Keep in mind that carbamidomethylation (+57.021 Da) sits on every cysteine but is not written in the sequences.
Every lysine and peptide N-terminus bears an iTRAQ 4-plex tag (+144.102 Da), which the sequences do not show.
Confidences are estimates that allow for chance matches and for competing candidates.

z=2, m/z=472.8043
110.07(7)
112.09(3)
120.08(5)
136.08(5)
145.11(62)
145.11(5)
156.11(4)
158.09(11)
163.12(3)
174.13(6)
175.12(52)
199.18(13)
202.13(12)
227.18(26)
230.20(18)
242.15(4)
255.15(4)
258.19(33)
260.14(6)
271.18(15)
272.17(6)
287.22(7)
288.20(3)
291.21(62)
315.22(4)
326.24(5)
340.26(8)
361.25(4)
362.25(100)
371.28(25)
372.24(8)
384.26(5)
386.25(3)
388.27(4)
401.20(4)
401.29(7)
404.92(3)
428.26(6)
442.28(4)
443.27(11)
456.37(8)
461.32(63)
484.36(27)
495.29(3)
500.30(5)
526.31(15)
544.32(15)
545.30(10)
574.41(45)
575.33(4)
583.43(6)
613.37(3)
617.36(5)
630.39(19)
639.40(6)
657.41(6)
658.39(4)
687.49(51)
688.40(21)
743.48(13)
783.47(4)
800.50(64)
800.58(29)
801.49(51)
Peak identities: 112.09 = immonium R-NH3, 145.11 = whole tag, 158.09 = y1-NH3+, 174.13 = a1+, 175.12 = y1+, 202.13 = b1+, 242.15 = int. LGA, 271.18 = y2-NH3+, 287.22 = a2+, 288.20 = y2+, 315.22 = b2+, 372.24 = b3+, 384.26 = y3-NH3+, 401.29 = y3+, 443.27 = b4+, 526.31 = b5-H2O+, 544.32 = b5+, 613.37 = y6-NH3+, 630.39 = y6+, 639.40 = b6-H2O+, 657.41 = b6+, 743.48 = y7+
Proposed peptide: GLGATLLR
Confidence: 99%
Modified residues: only the fixed ones
Chemical formula: C39[13C]3H77N12[15N]O11
Calculated mass: 943.5937 Da
Intensity explained: 27%
Backbone bonds with an ion: 7 of 7
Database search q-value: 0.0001
Residues whose order the peaks leave open: none

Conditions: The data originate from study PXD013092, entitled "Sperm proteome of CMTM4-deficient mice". The sample was sourced from Mus musculus. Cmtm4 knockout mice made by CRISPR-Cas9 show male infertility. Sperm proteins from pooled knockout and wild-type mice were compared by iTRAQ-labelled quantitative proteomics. Sample conditions: material: sperm; itraq mix: Cmtm4 knockout and wild type. Digestion: trypsin. The peptides were measured on Q Exactive.